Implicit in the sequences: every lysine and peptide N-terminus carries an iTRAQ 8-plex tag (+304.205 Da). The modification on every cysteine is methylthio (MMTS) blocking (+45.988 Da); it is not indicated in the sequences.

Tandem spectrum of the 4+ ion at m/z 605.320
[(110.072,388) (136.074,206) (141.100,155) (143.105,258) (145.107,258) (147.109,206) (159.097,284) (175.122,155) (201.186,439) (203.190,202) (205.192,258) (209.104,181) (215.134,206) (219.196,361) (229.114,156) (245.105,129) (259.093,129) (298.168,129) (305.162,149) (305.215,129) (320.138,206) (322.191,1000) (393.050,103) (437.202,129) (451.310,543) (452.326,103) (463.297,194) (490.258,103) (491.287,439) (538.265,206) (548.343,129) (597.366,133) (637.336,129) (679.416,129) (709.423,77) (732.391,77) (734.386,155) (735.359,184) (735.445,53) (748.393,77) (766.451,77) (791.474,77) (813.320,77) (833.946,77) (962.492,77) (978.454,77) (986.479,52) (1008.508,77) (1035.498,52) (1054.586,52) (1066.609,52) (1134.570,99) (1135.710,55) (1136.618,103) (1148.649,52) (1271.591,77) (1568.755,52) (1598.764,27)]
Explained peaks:
ion	m/z
immonium H	110.072
y1+	175.122
y2-NH3+	305.162
whole tag	305.215
y2+	322.191
a1+	463.297
b1+	491.287
y4+	538.265
y5+	637.336
y13-H2O++	732.391
y6+	734.386
y15++	833.946
y10+	1134.570
Best match: WFNGQPIHAELSPVTDFR
P(correct): 90%
Mods: only the fixed ones
Backbone bonds with an ion: 8 of 17
Species: Homo sapiens
Precursor neutral mass: 2417.251 Da

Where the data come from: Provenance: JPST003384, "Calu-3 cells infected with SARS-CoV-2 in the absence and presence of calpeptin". Origin (species): Homo sapiens. Recorded for this sample: strain: Calu-3; material: cells. The protein sample was treated with trypsin for digestion. Measurements were performed with TripleTOF 5600 as the instrument.